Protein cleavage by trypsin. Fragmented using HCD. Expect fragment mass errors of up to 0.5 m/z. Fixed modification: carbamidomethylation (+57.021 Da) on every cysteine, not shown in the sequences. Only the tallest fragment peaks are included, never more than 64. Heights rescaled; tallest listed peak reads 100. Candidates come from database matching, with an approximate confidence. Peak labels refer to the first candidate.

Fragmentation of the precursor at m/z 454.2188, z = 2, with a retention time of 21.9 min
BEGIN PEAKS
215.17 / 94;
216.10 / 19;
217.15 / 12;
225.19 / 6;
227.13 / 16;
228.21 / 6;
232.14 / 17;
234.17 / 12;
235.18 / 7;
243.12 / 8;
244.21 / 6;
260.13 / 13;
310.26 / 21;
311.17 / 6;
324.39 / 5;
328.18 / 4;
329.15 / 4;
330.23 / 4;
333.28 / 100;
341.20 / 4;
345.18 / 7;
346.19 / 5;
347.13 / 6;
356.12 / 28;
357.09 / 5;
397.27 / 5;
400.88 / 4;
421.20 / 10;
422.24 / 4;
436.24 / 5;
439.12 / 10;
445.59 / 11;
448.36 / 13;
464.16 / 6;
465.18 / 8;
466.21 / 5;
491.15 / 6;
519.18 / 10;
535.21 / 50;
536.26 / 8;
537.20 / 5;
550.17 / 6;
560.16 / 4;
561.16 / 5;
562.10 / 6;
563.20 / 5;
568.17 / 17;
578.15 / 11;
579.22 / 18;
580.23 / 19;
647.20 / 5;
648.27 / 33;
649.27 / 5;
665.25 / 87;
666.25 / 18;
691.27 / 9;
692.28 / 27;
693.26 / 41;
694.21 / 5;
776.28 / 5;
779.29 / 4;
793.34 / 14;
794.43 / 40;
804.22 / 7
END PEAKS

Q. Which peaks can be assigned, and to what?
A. y2 or a3 (232.14), b3-NH3 (243.12), b3 (260.13), y3-H2O (329.15), a4 (345.18), y3 (347.13), y4 (448.36), y5 (535.21), y5 iso1 (536.26), y6 (648.27), y6 iso1 (649.27), y7 (779.29)

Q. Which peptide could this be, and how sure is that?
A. AGMLSTDGR 99%

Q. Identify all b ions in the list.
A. b3.

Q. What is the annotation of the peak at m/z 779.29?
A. The m/z 779.29 peak is y7, meaning the last 7 residues (MLSTDGR), charge 1+.

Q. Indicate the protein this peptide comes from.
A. Polyketide synthase PksJ (pksJ, P40806), residues 3553 to 3561.

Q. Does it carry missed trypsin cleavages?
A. The peptide contains none.